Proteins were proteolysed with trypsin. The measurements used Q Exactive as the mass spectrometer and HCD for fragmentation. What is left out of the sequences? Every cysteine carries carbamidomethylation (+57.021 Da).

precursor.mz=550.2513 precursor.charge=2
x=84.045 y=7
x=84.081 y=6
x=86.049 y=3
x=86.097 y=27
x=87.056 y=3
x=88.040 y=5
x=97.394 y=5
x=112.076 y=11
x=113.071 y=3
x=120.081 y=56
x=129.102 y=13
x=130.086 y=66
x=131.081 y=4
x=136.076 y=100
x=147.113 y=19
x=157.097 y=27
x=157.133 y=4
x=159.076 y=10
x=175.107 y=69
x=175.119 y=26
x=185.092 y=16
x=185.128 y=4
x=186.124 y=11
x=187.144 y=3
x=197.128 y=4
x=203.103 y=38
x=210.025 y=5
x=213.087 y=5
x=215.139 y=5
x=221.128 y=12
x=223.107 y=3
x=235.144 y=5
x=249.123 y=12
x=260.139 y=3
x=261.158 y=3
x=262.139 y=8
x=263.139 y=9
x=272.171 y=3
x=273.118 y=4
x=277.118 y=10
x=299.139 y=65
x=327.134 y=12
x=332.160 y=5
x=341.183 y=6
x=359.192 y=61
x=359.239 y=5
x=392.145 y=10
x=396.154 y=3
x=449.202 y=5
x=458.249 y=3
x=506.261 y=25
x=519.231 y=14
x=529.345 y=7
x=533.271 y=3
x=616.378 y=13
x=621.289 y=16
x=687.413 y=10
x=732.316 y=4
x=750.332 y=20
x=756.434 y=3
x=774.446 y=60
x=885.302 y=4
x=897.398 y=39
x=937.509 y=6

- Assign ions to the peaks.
  84.045: imm(E-H2O), 84.081: imm(K-NH3), 88.040: imm(D), 120.081: imm(F), 129.102: y1-H2O, 130.086: y1-NH3, 147.113: y1, 175.107: a2, 185.092: b2-H2O, 203.103: b2, 213.087: internal-PD, 221.128: internal-TF-CO, 249.123: internal-TF, 262.139: y2, 277.118: internal-FE, 332.160: b3-H2O, 341.183: y3-H2O, 359.192: y3, 392.145: internal-FED, 449.202: y7++, 506.261: y4, 621.289: y5, 732.316: y6-H2O, 750.332: y6, 897.398: y7

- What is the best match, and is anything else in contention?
  TTFEDFPDK
Assignment confidence: 99%

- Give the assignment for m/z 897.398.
  m/z 897.398 is y7: the last 7 residues (FEDFPDK), charge 1+.

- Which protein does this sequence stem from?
  Alpha-1,4 glucan phosphorylase (PLOB_00020549, A0ABN8NJC0), residues 329 to 337.

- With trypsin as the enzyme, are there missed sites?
  The peptide contains none.